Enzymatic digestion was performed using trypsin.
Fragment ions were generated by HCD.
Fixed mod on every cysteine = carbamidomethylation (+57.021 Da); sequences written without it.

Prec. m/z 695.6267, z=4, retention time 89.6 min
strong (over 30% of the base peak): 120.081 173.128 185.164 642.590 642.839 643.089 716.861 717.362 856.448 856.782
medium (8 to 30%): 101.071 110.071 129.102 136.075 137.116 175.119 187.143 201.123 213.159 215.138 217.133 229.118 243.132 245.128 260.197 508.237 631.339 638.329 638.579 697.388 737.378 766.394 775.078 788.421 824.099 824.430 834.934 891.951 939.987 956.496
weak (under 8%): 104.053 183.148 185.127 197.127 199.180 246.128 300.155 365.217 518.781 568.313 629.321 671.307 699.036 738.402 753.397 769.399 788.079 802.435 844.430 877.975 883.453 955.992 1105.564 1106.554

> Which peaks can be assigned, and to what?
ion	m/z
y1 +R	175.119
y12²⁺	716.861
y13²⁺ +V	766.394
y14²⁺ +H	834.934
y15²⁺ +N	891.951
y16²⁺ +K	955.992
y18³⁺ +AL	699.036
y19²⁺ +D	1105.564
y19³⁺	737.378
y20³⁺ +L	775.078
y21³⁺ +F	824.099
y22³⁺ +P	856.448
y22⁴⁺	642.590
b2 +LV	213.159
b21³⁺	788.421
a2	185.164
int LDA	300.155
imm H	110.071
imm F	120.081
y22⁴⁺ M+1	642.839
y22⁴⁺ M+2	643.089
y12²⁺ M+1	717.362
y21³⁺ M+1	824.430
y22³⁺ M+1	856.782
y16²⁺ M+1	956.496

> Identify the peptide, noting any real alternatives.
- LVPFLDALKNHVGELCGETLRLER - 99%